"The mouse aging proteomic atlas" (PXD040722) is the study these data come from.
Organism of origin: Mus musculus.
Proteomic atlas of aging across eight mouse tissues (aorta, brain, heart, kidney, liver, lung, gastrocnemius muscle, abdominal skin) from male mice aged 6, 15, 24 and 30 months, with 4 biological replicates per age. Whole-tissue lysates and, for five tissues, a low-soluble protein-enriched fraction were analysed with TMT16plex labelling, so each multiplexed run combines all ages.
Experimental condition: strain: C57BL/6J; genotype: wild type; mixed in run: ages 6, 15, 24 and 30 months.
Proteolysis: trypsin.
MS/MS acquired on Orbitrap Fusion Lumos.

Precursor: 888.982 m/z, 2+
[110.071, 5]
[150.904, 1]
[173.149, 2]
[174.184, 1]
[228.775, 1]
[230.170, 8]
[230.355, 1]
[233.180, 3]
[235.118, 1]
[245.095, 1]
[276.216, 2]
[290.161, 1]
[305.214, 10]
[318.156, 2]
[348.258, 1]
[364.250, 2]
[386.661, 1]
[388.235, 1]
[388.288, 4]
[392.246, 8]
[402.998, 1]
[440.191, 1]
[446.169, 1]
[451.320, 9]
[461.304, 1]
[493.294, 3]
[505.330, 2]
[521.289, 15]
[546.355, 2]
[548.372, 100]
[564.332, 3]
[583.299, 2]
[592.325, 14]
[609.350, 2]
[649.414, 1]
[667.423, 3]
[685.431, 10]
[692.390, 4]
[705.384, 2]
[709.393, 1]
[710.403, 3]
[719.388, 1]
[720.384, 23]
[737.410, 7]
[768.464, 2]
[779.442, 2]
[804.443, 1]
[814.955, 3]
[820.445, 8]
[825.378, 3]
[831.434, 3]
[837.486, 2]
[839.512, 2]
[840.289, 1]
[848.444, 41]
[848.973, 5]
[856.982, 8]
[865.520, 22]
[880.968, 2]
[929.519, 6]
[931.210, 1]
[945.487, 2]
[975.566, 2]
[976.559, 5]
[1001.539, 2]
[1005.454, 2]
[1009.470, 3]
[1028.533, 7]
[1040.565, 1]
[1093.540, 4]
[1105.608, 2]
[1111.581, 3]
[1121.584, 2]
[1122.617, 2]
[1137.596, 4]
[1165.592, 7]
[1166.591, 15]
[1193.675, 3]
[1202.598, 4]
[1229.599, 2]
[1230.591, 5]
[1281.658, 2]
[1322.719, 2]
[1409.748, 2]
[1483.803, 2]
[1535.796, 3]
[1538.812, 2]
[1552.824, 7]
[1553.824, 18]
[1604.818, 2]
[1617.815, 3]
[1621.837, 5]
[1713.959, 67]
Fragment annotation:
  548.37 y2+
  848.44 b5+
  720.38 b4+
  865.52 y5-CH4SO+
  521.29 b2+
  592.33 b3+
  305.21 intact tag
  685.43 y3+
  451.32 y1+
  392.25 b1+
  820.45 a5+
  856.98 precursor-CH4SO++
  1165.59 b8-CH4SO+
  1028.53 b7-CH4SO+
  929.52 y5+
  110.07 H immonium
  692.39 a4+
  493.29 a2+
  564.33 a3+
  667.42 y3-H2O+
  768.46 y4-CH4SO+
  364.25 a1+
  945.49 b6+
  1229.60 b8+
  235.12 HP internal
  245.10 PM[Oxidation] internal
ID: [TMTpro]-SEAQQPM[Oxidation]HPK[TMTpro] [probable, 95%]
Modified residues: a TMTpro tag on the N-terminus, oxidation on M7 and a TMTpro tag on K10; Calculated monoisotopic mass: 1775.9485 Da; Bond coverage: 9 of 9; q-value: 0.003; Taxon: Mus musculus; Order taken from the database: none